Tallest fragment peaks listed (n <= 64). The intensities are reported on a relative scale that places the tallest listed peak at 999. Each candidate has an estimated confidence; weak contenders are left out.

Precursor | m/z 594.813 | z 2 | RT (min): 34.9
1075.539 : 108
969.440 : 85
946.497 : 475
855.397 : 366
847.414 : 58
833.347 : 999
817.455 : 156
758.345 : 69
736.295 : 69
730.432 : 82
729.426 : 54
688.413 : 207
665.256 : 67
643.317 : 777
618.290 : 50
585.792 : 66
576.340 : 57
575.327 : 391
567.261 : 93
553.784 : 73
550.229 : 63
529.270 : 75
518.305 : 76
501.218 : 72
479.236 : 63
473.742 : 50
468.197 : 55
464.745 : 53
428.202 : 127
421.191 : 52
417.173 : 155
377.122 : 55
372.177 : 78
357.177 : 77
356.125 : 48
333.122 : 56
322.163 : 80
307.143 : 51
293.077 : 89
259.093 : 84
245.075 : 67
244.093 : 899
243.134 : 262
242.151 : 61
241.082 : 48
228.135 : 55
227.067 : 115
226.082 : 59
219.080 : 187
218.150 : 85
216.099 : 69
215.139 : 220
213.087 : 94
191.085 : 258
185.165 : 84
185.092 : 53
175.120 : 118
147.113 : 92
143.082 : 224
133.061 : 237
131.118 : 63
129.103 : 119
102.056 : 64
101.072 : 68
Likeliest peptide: IEEELGSK(+57.02)AR - 0.70
Observed mass: 1187.611 Da
Fragment ions:
- y1, 175.12
- y4, 518.31
- y5, 575.33
- y6, 688.41
- y7, 817.46
- y8, 946.50
- y9, 1075.54
- b2, 243.13
- b3, 372.18
- b4, 501.22
- b7, 758.35
- y8-H2O^2, 464.75
- y9-H2O^2, 529.27
- a2, 215.14
- imm E, 102.06

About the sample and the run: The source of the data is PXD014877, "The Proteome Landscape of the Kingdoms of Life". The sample: organism: Gallus gallus; fraction: high-pH fraction 7. Cleaved with trypsin. How were the spectra acquired? On Q Exactive, using HCD.